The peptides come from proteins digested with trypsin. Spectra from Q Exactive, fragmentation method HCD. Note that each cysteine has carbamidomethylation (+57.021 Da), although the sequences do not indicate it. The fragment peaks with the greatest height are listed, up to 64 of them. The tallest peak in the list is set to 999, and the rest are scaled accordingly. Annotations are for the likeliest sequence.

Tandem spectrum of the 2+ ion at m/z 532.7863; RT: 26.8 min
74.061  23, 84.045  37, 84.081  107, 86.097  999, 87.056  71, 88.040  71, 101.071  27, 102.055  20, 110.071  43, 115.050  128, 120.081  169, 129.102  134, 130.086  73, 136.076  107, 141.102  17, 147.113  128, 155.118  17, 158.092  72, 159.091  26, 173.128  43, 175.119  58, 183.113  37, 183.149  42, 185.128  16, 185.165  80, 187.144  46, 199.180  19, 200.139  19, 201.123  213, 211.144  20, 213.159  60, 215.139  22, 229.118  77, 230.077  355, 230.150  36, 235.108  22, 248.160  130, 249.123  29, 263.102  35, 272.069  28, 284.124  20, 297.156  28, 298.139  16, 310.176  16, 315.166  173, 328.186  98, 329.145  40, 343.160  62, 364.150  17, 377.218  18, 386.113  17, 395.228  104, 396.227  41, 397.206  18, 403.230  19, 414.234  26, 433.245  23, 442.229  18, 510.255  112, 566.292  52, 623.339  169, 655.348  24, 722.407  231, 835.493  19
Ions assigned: 147.113 = y1+ +K, 248.160 = y2+ +T, 395.228 = y3+ +F, 510.255 = y4+ +D, 623.339 = y5+ +I, 722.407 = y6+ +V, 835.493 = y7+ +I, 115.050 = b2+ +GG, 230.077 = b3+ +D, 343.160 = b4+ +I, 442.229 = b5+ +V, 129.102 = y1-H2O+, 130.086 = y1-NH3+, 230.150 = y2-H2O+, 377.218 = y3-H2O+, 87.056 = a2+, 315.166 = a4+, 414.234 = a5+, 185.165 = int(IV-CO), 201.123 = int(DI-CO), 213.159 = int(IV), 229.118 = int(DI), 235.108 = int(DF-CO), 249.123 = int(FT), 263.102 = int(DF), 328.186 = int(DIV), 364.150 = int(DFT), 74.061 = imm T, 84.081 = imm K-NH3, 86.097 = imm L/I, 88.040 = imm D, 120.081 = imm F
ID: GGDIVIDFTK (99%)
Formula: C48H77N11O16; Theoretical neutral mass: 1063.5550 Da; Error: +2.9 ppm; Intensity explained: 79%; Cleavages seen: 8 of 9; Residues whose order the peaks leave open: none